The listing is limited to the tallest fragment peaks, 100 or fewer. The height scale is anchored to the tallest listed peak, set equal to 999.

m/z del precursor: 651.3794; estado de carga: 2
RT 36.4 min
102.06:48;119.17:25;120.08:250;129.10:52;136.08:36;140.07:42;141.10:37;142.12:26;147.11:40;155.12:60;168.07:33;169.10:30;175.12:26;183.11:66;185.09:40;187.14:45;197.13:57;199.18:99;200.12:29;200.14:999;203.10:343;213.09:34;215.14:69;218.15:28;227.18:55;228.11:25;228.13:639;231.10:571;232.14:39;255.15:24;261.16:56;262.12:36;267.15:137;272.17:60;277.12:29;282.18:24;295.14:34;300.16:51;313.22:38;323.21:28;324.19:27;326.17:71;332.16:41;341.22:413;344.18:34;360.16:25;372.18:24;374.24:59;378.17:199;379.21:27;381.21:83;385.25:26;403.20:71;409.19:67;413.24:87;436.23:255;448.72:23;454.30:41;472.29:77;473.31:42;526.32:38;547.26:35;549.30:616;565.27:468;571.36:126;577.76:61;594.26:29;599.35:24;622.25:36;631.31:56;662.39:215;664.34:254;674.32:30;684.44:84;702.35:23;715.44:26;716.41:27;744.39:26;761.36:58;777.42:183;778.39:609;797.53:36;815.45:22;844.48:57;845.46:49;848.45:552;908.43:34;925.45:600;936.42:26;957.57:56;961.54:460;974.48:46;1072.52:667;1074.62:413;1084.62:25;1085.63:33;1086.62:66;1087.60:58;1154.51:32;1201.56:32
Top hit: NILLADIPAYAK (confidence 99%)
Modifications: none | Chemical formula: C61H100N14O17 | Monoisotopic mass: 1300.7391 Da | Bonds covered: 9 of 11 | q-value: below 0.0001 | Taxon: Cellulophaga lytica | Precursor neutral mass: 1300.744 Da
Fragment annotation:
147.11	y1+
218.15	y2+
381.21	y3+
549.30	y5+
662.39	y6+
777.42	y7+
848.45	y8+
961.54	y9+
1074.62	y10+
228.13	b2+
341.22	b3+
454.30	b4+
129.10	y1-H2O+
323.21	b3-H2O+
324.19	b3-NH3+
200.14	a2+
313.22	a3+
282.18	int IPA
300.16	int LAD
326.17	int DIP
332.16	int PAY
403.20	int PAYA
413.24	int LLAD
136.08	imm Y
Another precursor seems to contribute: TEFFNVEGFGR (2+, m/z 651.81): y1+ 175.12, b2+ 231.10, y2+ 232.14, b3+ 378.17, y3+ 379.21, y4+ 436.23, y5+ 565.27, y6+ 664.34, y7+ 778.39, y8+ 925.45, y9+ 1072.52, y10+ 1201.56

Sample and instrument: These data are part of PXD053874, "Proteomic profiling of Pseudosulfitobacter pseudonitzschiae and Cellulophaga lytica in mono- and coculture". Species listed for the study: Cellulophaga lytica and Pseudosulfitobacter pseudonitzschiae. The sample: material: cells from agar colonies; medium: RMAR agar (1.2% agar). For digestion, trypsin was used. Instrument: Orbitrap Exploris 480; fragmentation: HCD.